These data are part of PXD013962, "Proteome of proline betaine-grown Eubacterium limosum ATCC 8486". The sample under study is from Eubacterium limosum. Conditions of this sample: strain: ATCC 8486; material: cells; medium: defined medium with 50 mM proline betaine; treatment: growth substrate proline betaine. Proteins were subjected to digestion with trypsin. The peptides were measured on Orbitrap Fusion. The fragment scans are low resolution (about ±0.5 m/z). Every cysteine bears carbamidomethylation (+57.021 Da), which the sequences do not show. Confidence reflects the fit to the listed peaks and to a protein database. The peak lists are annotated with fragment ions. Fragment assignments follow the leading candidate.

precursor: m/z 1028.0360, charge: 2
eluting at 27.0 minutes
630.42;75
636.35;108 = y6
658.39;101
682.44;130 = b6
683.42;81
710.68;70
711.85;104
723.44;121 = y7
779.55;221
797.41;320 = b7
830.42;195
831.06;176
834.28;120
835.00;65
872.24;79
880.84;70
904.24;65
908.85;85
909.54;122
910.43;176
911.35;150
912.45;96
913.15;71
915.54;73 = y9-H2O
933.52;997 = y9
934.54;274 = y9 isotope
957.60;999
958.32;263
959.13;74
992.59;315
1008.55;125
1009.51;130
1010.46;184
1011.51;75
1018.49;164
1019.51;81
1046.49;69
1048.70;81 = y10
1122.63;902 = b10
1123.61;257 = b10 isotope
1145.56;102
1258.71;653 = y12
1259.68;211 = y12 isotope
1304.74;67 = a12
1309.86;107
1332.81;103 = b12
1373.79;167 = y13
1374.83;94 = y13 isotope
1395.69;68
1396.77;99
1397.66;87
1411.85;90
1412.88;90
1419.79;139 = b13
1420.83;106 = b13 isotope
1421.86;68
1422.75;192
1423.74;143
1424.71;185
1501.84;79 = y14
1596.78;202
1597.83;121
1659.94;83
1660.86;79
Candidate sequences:
* VPVEEKDPLDPISPYGATK, 99%
PTMs: none; Monoisotopic mass: 2054.0572 Da; Mass error: +0.1 ppm; Explained intensity: 44%; Backbone bonds with an ion: 7 of 18; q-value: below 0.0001; Observed mass: 2054.057 Da; Stretches of unproven order: V1-E5, P8-L9, P11-I12, P14-K19